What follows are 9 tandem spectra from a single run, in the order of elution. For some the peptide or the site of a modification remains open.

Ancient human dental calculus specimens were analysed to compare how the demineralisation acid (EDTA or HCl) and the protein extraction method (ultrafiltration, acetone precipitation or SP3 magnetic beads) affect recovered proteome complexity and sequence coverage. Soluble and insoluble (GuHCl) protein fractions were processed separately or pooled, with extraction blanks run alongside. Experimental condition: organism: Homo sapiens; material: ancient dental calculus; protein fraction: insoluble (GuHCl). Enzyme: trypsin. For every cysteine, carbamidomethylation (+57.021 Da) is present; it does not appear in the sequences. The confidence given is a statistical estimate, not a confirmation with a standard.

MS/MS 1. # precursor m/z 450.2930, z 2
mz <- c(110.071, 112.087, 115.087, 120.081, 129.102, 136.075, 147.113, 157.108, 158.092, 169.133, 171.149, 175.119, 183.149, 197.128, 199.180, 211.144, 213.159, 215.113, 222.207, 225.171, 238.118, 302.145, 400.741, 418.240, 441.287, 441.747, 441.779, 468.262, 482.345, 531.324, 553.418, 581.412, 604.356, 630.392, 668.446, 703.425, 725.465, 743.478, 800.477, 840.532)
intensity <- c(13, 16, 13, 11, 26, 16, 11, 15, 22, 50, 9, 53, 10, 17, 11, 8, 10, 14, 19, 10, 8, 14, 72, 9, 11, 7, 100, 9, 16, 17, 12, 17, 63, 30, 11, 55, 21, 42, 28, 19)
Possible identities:
1. RLVIVSGR (confidence 99%)
Modified residues: none
Matched intensity: 47%
Ion assignments:
  175.12 y1
  418.24 y4
  531.32 y5
  630.39 y6
  743.48 y7
  482.35 b4
  581.41 b5
  668.45 b6
  725.47 b7
  157.11 y1-H2O
  158.09 y1-NH3
  215.11 y2-NH3
  302.15 y3-NH3
  553.42 a5
  441.29 precursor-H2O²⁺
  441.78 precursor-NH3²⁺
  213.16 int. LV
  112.09 R-NH3 immonium

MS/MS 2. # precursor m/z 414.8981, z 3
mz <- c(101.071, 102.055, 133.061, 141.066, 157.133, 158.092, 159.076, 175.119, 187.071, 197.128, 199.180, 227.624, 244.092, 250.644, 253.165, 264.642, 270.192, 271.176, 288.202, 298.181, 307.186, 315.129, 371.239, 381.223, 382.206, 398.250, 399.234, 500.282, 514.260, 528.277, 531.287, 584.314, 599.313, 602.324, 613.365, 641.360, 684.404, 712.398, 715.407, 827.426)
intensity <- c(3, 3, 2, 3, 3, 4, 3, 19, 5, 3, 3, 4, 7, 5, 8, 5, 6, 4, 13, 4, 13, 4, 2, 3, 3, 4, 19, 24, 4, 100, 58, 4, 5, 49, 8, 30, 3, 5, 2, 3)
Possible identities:
1. TLGQQLANELR (confidence 60%)
2. TLGQQLNAELR (confidence 10%)
Ion assignments under the best match:
  175.12 y1
  288.20 y2
  531.29 y4
  602.32 y5
  715.41 y6
  528.28 b5
  641.36 b6
  712.40 b7
  158.09 y1-NH3
  270.19 y2-H2O
  271.18 y2-NH3
  399.23 y3-H2O
  514.26 y4-NH3
  584.31 y5-H2O
  197.13 b2-H2O
  382.21 b4-H2O
  500.28 a5
  613.37 a6
  684.40 a7
  244.09 int. NE
  315.13 int. ANE
  101.07 Q immonium
  102.06 E immonium

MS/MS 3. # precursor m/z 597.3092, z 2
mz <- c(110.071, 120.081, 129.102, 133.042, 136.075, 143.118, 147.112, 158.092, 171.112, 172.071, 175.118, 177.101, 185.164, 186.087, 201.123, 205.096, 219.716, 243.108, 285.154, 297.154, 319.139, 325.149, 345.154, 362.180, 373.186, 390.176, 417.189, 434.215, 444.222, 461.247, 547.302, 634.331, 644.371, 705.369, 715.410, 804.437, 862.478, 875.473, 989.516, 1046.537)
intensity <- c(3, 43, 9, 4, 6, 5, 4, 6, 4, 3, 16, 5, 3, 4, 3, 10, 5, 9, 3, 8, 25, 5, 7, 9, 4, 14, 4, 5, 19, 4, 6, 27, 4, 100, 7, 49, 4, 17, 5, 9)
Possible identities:
1. FGNAVASLCVR (confidence 99%)
Modified residues: only the fixed ones
Matched intensity: 80%
Ion assignments:
  175.12 y1
  434.22 y3
  547.30 y4
  634.33 y5
  705.37 y6
  804.44 y7
  875.47 y8
  989.52 y9
  1046.54 y10
  205.10 b2
  319.14 b3
  390.18 b4
  158.09 y1-NH3
  417.19 y3-NH3
  177.10 a2
  362.18 a4
  143.12 int. AV-CO
  171.11 int. AV
  172.07 int. GN
  186.09 int. NA
  201.12 int. SL
  243.11 int. GNA
  285.15 int. NAV
  120.08 F immonium
  133.04 C(cam) immonium

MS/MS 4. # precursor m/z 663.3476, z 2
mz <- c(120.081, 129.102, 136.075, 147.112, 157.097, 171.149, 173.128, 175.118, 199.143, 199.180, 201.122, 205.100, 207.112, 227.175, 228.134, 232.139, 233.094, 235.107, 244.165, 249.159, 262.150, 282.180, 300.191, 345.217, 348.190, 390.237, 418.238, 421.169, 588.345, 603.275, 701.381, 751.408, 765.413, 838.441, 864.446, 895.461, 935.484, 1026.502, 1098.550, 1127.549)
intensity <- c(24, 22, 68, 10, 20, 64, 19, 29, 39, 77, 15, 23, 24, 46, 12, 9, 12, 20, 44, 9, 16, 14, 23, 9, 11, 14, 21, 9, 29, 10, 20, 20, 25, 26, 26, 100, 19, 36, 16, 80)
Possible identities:
1. VVTMGSYGIGVSR (confidence 99%)
Modified residues: none
Matched intensity: 62%
Ion assignments:
  175.12 y1
  262.15 y2
  418.24 y4
  588.35 y6
  751.41 y7
  838.44 y8
  895.46 y9
  1026.50 y10
  1127.55 y11
  199.14 b2
  300.19 b3
  282.18 b3-H2O
  171.15 a2
  129.10 int. GV-CO
  157.10 int. GV
  173.13 int. VT-CO
  201.12 int. VT
  205.10 int. TM-CO
  228.13 int. GIG
  233.09 int. TM
  136.08 Y immonium

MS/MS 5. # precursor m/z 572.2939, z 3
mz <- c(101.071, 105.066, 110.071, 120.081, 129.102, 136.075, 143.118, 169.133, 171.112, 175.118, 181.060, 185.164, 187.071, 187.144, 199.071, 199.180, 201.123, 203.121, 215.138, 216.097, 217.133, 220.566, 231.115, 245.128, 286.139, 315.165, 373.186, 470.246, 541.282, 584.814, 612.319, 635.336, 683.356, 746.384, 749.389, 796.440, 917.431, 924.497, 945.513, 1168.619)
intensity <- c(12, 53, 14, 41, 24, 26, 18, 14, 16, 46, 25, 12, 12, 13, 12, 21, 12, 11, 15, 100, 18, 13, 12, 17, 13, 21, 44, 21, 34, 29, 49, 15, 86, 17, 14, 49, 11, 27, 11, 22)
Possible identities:
1. SQVMTPFQIAAAGTHR (confidence 99%)
Modified residues: none
Matched intensity: 67%
Ion assignments:
  175.12 y1
  470.25 y4
  541.28 y5
  612.32 y6
  683.36 y7
  796.44 y8
  924.50 y9
  1168.62 y11
  584.81 y11²⁺
  635.34 y12²⁺
  216.10 b2
  315.17 b3
  199.07 b2-NH3
  203.12 int. VM-CO
  217.13 int. PF-CO
  231.12 int. VM
  245.13 int. PF
  373.19 int. PFQ
  101.07 Q immonium
  110.07 H immonium
  120.08 F immonium

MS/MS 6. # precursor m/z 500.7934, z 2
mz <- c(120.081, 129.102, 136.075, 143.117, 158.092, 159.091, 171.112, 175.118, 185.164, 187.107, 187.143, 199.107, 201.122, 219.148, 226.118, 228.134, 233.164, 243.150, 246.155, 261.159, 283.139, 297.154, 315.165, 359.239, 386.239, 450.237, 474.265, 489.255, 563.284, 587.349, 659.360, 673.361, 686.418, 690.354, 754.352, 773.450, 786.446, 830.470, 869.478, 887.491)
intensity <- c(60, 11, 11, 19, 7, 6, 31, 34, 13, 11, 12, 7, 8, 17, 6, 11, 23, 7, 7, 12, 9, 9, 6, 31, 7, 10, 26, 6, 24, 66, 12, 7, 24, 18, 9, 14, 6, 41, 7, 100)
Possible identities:
1. LGGSVLDLAR (confidence 99%)
Modified residues: none
Matched intensity: 60%
Ion assignments:
  175.12 y1
  246.16 y2
  359.24 y3
  474.27 y4
  587.35 y5
  686.42 y6
  773.45 y7
  830.47 y8
  887.49 y9
  171.11 b2
  228.13 b3
  315.17 b4
  158.09 y1-NH3
  869.48 y9-H2O
  297.15 b4-H2O
  143.12 a2
  187.11 int. SV

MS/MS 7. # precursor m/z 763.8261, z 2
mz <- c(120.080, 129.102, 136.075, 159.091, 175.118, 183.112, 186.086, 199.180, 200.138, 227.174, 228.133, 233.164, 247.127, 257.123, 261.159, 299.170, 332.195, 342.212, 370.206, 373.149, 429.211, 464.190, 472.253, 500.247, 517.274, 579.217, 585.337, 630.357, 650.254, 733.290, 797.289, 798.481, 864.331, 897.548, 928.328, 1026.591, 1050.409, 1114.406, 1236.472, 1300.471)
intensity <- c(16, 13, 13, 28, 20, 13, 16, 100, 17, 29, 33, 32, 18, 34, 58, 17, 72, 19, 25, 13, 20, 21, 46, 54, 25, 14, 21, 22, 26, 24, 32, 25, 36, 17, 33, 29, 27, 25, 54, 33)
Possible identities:
1. LIGEWMM(+15.99)ADCER (confidence 95%)
Modified residues: oxidation on M7
Matched intensity: 44%
Ion assignments:
  175.12 y1
  464.19 y3
  579.22 y4
  650.25 y5
  797.29 y6
  928.33 y7
  1114.41 y8
  1300.47 y10
  227.17 b2
  733.29 y6-CH4SO
  864.33 y7-CH4SO
  1050.41 y8-CH4SO
  1236.47 y10-CH4SO
  199.18 a2
  373.15 int. GEW
  159.09 W immonium

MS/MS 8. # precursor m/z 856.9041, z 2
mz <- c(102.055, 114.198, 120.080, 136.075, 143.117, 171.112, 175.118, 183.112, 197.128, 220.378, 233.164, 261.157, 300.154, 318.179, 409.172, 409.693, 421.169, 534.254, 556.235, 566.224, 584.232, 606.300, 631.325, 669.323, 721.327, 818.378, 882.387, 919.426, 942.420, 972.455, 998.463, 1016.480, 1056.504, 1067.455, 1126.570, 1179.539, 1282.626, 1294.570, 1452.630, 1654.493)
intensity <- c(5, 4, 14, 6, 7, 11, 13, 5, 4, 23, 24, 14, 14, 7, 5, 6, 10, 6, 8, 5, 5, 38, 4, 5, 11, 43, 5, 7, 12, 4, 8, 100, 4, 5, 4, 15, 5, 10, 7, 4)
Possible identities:
1. IFGTDYPTPDGTCIR (confidence 99%)
Modified residues: only the fixed ones
Matched intensity: 69%
Ion assignments:
  175.12 y1
  606.30 y5
  721.33 y6
  818.38 y7
  409.69 y7²⁺
  919.43 y8
  1016.48 y9
  1179.54 y10
  1294.57 y11
  1452.63 y13
  261.16 b2
  318.18 b3
  534.25 b5
  998.46 y9-H2O
  233.16 a2
  421.17 int. FGTD
  120.08 F immonium
  136.08 Y immonium

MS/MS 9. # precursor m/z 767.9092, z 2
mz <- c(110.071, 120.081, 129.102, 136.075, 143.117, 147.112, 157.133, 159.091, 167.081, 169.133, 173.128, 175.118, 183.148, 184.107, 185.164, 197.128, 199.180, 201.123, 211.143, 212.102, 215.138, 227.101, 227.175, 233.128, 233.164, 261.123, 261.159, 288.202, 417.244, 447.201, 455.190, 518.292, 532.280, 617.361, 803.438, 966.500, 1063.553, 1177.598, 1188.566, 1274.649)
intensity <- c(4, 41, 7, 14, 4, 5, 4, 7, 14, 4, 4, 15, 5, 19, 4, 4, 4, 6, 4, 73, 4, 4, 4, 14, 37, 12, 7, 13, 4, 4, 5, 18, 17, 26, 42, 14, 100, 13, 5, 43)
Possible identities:
1. FIPNPYWVTELR (confidence 99%)
Modified residues: none
Matched intensity: 88%
Ion assignments:
  175.12 y1
  288.20 y2
  417.24 y3
  518.29 y4
  617.36 y5
  803.44 y6
  966.50 y7
  1063.55 y8
  532.28 y8²⁺
  1177.60 y9
  1274.65 y10
  261.16 b2
  233.16 a2
  173.13 int. VT-CO
  183.15 int. IP-CO
  184.11 int. PN-CO
  201.12 int. VT
  211.14 int. IP
  212.10 int. PN
  233.13 int. PY-CO
  261.12 int. PY
  447.20 int. PYW
  120.08 F immonium
  136.08 Y immonium
  159.09 W immonium